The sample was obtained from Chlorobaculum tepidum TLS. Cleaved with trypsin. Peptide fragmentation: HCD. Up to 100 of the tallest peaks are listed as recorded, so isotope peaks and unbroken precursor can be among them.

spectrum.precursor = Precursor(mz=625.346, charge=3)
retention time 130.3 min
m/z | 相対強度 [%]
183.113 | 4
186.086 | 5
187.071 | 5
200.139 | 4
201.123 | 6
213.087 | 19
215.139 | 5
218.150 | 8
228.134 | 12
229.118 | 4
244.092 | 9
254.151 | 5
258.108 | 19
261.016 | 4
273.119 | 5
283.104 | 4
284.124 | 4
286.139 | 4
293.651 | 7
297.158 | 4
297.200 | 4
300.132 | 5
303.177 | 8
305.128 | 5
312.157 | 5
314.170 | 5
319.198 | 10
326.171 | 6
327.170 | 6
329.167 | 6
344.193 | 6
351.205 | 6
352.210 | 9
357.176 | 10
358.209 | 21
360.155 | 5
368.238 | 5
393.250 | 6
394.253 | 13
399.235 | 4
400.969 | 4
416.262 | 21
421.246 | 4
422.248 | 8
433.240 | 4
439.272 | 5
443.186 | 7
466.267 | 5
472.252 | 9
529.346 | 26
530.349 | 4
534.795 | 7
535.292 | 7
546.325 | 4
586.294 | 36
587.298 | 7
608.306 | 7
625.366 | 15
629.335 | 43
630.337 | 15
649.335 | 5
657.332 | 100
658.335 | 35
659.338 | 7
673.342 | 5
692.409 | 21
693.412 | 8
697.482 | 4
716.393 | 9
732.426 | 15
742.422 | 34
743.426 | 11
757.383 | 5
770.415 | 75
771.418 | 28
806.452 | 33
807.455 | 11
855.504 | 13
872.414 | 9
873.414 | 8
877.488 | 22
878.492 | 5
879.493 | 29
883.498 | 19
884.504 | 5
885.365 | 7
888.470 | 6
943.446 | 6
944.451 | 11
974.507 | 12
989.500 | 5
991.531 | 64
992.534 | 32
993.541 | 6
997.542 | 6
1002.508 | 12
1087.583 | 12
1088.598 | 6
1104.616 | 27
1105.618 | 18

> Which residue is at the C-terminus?
It is arginine (R).

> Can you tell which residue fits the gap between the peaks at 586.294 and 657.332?
They sit 71.038 apart, and that matches alanine (A) (residue mass 71.037).

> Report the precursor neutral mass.
Computed: 1873.016 Da. Method: (m/z − 1.00728) × 3.

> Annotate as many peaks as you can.
186.086 NA internal, 200.139 IN-CO internal, 228.134 IN internal, 244.092 EN internal, 293.651 b5²⁺, 300.132 NAN internal, 303.177 y2, 329.167 b6²⁺, 399.235 y3-NH3, 416.262 y3, 472.252 b4, 529.346 y4, 530.349 y4 M+1, 534.795 b10²⁺, 535.292 b10²⁺ M+1, 586.294 b5, 587.298 b5 M+1, 629.335 a6, 630.337 a6 M+1, 657.332 b6, 658.335 b6 M+1, 659.338 b6 M+2, 673.342 b12²⁺, 692.409 y5, 693.412 y5 M+1, 742.422 a7, 743.426 a7 M+1, 770.415 b7, 771.418 b7 M+1, 806.452 y6, 807.455 y6 M+1, 855.504 a8, 877.488 y7, 878.492 y7 M+1, 883.498 b8, 884.504 b8 M+1, 974.507 y8-NH3, 991.531 y8, 992.534 y8 M+1, 993.541 y8 M+2, 997.542 b9, 1087.583 y9-NH3, 1104.616 y9, 1105.618 y9 M+1

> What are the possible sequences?
RVSENAIINANYLLQR
Confidence: near certain, 99%
Also possible: nothing close

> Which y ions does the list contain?
y2, y3, y4, y5, y6, y7, y8 and y9.

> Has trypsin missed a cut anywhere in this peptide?
The enzyme failed to cut after R1, giving a count of 1.

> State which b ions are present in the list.
b4, b5, b6, b7, b8, b9, b10 and b12.